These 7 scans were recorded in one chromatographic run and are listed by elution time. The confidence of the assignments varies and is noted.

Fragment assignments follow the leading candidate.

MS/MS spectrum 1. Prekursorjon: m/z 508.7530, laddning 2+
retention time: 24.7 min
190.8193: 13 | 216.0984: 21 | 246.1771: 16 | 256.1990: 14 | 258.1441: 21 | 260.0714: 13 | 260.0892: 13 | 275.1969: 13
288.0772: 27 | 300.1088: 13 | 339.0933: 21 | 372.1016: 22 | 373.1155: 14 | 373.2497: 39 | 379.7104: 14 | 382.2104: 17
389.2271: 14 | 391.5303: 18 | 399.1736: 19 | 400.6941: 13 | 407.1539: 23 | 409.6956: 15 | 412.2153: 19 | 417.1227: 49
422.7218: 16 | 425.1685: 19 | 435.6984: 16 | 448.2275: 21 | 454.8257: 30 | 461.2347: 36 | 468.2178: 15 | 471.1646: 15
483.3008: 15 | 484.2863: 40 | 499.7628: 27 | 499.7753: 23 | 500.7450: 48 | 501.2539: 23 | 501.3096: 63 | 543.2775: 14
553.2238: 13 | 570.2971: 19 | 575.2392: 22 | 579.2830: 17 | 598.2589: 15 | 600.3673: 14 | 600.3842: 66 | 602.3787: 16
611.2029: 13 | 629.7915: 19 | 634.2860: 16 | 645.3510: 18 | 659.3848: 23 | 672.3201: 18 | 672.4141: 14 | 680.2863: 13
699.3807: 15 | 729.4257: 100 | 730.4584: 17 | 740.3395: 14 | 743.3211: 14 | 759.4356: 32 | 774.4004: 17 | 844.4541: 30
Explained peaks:
260.0892 a2+
288.0772 b2+
373.2497 y3+
417.1227 b3+
422.7218 y7++
483.3008 y4-H2O+
484.2863 y4-NH3+
501.3096 y4+
600.3842 y5+
729.4257 y6+
743.3211 b6+
844.4541 y7+
Candidates:
  [Carbamidomethyl]-DDEVQVVR (confidence 85%)
Molecular formula: C41H69N13O17 | Calculated mass: 1015.4934 Da | Stretches of unproven order: V7-R8

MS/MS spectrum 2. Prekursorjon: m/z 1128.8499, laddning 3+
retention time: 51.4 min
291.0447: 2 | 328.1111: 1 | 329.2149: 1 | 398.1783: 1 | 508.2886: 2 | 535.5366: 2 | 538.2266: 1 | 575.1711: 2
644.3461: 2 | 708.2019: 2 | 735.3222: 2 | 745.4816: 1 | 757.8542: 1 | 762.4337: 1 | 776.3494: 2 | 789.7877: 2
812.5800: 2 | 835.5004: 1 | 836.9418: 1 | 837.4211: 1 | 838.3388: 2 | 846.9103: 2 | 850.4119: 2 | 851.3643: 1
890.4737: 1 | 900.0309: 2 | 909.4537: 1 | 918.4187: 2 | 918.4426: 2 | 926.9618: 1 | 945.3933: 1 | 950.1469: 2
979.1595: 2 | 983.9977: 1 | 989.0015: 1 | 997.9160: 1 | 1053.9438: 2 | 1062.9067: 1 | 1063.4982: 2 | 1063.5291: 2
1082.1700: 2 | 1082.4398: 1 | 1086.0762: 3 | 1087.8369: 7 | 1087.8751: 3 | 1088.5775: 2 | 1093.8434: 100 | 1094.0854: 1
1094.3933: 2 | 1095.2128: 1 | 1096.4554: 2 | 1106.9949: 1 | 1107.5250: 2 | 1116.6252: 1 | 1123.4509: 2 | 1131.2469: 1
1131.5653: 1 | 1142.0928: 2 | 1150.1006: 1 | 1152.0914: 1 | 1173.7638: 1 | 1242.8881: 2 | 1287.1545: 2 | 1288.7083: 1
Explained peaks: no ion series assigned
Candidates: unidentified

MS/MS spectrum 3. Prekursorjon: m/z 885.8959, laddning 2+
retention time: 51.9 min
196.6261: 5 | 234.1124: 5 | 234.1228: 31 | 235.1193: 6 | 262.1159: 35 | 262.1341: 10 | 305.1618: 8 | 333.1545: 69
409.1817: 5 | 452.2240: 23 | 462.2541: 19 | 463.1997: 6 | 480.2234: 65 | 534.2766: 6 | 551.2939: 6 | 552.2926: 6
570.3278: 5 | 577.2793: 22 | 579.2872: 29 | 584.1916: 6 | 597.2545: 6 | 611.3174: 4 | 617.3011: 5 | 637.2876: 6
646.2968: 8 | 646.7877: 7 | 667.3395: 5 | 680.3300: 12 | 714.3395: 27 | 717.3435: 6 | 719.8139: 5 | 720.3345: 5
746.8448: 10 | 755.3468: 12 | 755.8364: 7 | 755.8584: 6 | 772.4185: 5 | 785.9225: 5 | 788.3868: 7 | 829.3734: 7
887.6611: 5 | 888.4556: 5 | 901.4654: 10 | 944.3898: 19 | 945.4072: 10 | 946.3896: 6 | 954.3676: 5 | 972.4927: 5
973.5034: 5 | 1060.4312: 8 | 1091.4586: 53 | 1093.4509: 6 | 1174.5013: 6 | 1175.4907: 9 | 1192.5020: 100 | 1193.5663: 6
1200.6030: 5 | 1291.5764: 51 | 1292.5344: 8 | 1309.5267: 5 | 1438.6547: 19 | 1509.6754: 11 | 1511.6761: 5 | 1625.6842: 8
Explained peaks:
234.1228 a2+
262.1159 b2+
305.1618 a3+
333.1545 b3+
452.2240 a4+
462.2541 y4+
480.2234 b4+
551.2939 a5+
577.2793 y5+
579.2872 b5+
637.2876 y11-H2O++
646.2968 y11++
680.3300 b6+
714.3395 y6+
719.8139 y12++
746.8448 y13-NH3++
755.3468 b13++
829.3734 y7+
944.3898 y8+
1091.4586 y9+
1174.5013 y10-H2O+
1175.4907 y10-NH3+
1192.5020 y10+
1291.5764 y11+
1309.5267 b11+
1438.6547 y12+
1509.6754 b13+
Candidates:
  [Carbamidomethyl]-GFAFVTFDDHDTVDK (confidence 75%)

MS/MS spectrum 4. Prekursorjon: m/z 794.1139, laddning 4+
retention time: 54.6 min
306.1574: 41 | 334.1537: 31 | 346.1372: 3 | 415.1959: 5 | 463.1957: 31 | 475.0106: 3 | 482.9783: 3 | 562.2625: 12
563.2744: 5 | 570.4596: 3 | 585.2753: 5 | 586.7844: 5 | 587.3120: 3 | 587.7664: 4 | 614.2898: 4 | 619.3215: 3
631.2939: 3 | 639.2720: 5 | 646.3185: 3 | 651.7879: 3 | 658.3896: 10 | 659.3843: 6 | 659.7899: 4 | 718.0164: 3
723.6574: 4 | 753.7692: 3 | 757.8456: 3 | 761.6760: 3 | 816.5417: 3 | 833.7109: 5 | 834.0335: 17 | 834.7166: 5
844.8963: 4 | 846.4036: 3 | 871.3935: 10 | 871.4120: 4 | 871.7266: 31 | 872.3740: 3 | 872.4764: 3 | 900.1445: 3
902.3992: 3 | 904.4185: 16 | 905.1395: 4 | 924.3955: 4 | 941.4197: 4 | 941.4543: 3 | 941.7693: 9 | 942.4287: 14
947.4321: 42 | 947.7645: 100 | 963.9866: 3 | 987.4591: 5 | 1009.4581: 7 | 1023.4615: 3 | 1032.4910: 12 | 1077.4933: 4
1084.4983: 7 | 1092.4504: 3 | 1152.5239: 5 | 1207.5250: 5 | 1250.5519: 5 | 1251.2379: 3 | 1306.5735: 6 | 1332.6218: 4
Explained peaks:
306.1574 a2+
334.1537 b2+
415.1959 internal WEV
463.1957 b3+
562.2625 b4+
585.2753 y10++
658.3896 y5+
844.8963 y15++
871.3935 y23+++
902.3992 y16++
904.4185 y24+++
947.4321 y25+++
947.7645 y25+++ isotope
987.4591 y18++
1009.4581 y26+++
1032.4910 y9+
1084.4983 y19++
1152.5239 y10-NH3+
1332.6218 y11+
Candidates:
  FWEVISDEH[Carbamidomethyl]GIDPTGTYHGDSDLQLER (confidence 70%)

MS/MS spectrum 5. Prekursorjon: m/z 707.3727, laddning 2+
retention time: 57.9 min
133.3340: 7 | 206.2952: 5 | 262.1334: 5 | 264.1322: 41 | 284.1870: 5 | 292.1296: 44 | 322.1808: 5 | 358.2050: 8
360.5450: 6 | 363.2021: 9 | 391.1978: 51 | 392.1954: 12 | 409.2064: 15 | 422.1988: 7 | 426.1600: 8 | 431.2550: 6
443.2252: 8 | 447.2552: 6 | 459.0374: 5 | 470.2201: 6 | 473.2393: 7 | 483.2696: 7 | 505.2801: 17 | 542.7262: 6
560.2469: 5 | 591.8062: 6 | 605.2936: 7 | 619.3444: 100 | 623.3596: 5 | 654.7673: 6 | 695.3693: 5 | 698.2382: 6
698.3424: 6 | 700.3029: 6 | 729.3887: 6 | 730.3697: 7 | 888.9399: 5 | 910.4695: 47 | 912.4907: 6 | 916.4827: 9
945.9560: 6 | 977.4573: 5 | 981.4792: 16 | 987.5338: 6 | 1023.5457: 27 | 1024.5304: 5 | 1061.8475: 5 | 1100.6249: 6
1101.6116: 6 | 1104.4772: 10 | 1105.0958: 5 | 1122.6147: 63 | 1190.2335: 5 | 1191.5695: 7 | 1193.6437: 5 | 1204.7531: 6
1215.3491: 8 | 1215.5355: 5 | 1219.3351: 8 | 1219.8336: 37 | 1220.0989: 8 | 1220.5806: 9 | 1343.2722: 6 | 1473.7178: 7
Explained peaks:
264.1322 a2+
292.1296 b2+
363.2021 a3+
391.1978 b3+
409.2064 y3+
473.2393 internal PLFD
619.3444 y5+
729.3887 y6-H2O+
730.3697 y6-NH3+
910.4695 y7+
987.5338 b8-H2O+
1023.5457 y8+
1122.6147 y9+
1193.6437 y10+
Candidates:
  [Carbamidomethyl]-YAVLYQPLFDK (confidence 85%)
Molecular formula: C69H100N14O18 | Calculated mass: 1412.7340 Da | From protein: Nucleosome assembly protein 1-like 1 (NAP1L1, P55209) | Stretches of unproven order: Y5-Q6, P7-L8, F9-K11

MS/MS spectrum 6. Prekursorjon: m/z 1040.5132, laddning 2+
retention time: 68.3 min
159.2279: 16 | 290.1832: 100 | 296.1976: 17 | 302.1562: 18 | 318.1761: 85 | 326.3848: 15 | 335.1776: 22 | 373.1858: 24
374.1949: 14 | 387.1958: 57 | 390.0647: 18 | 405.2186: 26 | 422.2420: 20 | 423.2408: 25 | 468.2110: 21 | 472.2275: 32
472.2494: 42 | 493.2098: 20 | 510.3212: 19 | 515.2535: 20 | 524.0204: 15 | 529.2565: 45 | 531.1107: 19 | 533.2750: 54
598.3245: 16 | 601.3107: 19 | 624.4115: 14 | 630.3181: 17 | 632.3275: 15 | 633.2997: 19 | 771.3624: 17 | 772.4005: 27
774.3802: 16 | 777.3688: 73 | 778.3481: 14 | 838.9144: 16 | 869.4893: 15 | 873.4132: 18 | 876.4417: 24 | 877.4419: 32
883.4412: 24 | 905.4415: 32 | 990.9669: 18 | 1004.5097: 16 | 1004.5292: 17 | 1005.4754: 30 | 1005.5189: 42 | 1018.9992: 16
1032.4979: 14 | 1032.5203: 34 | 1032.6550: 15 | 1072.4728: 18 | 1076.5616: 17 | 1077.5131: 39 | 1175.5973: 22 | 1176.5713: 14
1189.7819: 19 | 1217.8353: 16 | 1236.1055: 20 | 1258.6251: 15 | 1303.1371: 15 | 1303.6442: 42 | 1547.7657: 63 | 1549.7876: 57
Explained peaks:
290.1832 a2+
318.1761 b2+
335.1776 y3+
373.1858 internal QPF
387.1958 b3-H2O+
405.2186 b3+
472.2275 y4+
515.2535 b4-H2O+
529.2565 y5+
533.2750 b4+
630.3181 b5+
774.3802 y14++
777.3688 y7+
873.4132 y16-NH3++
876.4417 y8+
905.4415 b7+
1004.5292 b8+
1005.4754 y9+
1175.5973 y11+
1303.6442 b11+
1547.7657 y14+
Candidates:
  [Carbamidomethyl]-FLSQPFQVAEVFTGHMGK (confidence 70%)

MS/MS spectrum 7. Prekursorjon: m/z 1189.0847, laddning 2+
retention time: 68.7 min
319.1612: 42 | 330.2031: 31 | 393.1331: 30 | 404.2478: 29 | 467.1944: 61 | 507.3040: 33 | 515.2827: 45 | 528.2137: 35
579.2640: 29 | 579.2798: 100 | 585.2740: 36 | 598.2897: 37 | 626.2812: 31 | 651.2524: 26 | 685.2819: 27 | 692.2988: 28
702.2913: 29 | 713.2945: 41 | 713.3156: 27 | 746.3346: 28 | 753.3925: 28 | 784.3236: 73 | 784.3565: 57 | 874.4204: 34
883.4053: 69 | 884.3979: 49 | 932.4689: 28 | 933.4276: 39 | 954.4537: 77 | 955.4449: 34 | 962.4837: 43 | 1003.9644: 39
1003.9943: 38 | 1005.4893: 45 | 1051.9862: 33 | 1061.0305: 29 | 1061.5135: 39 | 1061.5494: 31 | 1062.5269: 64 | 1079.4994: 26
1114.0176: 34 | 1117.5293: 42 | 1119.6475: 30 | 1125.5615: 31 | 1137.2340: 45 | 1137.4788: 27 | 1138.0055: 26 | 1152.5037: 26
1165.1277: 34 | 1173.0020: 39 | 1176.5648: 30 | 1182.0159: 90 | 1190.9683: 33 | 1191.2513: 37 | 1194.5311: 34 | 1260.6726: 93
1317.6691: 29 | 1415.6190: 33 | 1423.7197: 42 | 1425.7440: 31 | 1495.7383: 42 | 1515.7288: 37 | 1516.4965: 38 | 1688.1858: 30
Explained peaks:
319.1612 y3+
515.2827 y5-CH4SO+
579.2798 y5+
713.3156 b6+
784.3565 b7+
883.4053 b8+
954.4537 b9+
962.4837 y9+
1051.9862 y21-NH3++
1061.5494 y10+
1117.5293 b10+
1260.6726 y13+
1423.7197 y14+
Candidates:
  [Carbamidomethyl]-SINPDEAVAYGAAVQAAILM[Oxidation]GDK (confidence 35%)

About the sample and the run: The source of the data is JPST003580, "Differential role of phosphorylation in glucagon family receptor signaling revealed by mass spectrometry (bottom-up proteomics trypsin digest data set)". The sample under study is from Homo sapiens. Experimental condition: strain: FreeStyle 293-F; material: cells; treatment: vehicle (DMSO); time: 10 min. The peptides come from proteins digested with trypsin.